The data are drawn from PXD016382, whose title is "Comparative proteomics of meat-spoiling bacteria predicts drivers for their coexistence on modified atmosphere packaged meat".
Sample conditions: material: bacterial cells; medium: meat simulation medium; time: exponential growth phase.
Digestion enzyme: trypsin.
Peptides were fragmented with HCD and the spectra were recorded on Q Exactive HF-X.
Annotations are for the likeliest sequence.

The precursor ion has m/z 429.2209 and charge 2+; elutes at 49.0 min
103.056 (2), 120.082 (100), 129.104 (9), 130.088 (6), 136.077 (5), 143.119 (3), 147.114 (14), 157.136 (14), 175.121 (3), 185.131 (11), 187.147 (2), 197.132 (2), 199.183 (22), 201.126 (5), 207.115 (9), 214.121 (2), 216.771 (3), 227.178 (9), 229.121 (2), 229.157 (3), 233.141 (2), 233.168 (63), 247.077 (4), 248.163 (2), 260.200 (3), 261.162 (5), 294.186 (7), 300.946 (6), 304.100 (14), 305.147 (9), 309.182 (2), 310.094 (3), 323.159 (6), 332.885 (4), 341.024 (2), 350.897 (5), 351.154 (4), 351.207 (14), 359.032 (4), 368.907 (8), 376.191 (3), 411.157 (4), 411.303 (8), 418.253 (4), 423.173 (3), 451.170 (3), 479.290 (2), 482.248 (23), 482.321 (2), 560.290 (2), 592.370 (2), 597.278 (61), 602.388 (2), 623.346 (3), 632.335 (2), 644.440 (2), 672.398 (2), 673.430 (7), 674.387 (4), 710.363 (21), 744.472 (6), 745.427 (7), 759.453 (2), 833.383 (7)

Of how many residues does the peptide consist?
Residue count: 7.

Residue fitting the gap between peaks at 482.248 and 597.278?
Subtraction gives 115.030, which matches the residue mass of aspartate (D) (115.027).

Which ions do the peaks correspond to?
147.114 [y1], 294.186 [y2], 351.207 [y3], 482.248 [y4], 597.278 [y5], 710.363 [y6], 261.162 [b2], 376.191 [b3], 129.104 [y1-H2O], 130.088 [y1-NH3], 233.168 [a2], 201.126 [int. ID-CO], 229.121 [int. ID], 247.077 [int. DM], 304.100 [int. DMG], 451.170 [int. DMGF], 120.082 [imm(F)]

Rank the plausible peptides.
FIDMGFK (99%)

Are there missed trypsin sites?
There are none.